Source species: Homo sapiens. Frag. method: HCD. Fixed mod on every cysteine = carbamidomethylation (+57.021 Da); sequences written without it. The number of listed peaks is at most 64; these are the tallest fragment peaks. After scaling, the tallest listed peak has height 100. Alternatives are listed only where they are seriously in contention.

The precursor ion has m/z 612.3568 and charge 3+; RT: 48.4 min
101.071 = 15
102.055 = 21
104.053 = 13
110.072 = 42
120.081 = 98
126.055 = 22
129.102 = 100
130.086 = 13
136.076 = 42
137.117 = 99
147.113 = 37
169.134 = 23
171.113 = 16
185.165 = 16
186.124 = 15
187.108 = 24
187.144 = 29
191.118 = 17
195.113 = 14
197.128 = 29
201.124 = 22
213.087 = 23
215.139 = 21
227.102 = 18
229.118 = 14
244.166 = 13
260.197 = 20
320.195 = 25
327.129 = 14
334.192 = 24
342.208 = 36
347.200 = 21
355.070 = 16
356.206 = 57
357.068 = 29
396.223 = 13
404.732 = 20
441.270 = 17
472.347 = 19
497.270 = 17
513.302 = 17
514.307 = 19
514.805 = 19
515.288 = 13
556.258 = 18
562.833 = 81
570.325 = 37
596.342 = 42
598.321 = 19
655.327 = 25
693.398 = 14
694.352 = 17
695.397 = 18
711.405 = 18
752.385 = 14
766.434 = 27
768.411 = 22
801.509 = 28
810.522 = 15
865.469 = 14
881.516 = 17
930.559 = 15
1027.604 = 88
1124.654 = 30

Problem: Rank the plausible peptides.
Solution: LGKDVTPPPETEVVLIK (high, 99%)

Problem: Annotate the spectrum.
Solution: {"immonium E": 102.055, "y1-H2O": 129.102, "y1-NH3": 130.086, "y1": 147.113, "b2": 171.113, "y3(2+)": 187.144, "y2": 260.197, "b7-H2O(2+)": 347.200, "b7(2+)": 356.206, "b4-H2O": 396.223, "b8(2+)": 404.732, "int EVVL": 441.270, "y4": 472.347, "b5": 513.302, "y9(2+)": 514.307, "y9(2+) M+1": 514.805, "int PETEV": 556.258, "y10(2+)": 562.833, "b6-H2O": 596.342, "int PETEVV": 655.327, "b7-H2O": 693.398, "b7": 711.405, "y7": 801.509, "y8": 930.559, "y9": 1027.604, "y10": 1124.654}

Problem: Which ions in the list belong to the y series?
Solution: y1, y2, y3, y4, y7, y8, y9 and y10.

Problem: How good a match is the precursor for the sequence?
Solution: Since the calculated m/z is 612.3557, the error works out to +1.9 ppm.

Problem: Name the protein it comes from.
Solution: Microtubule-associated protein 4 (MAP4, P27816), residues 516 to 532.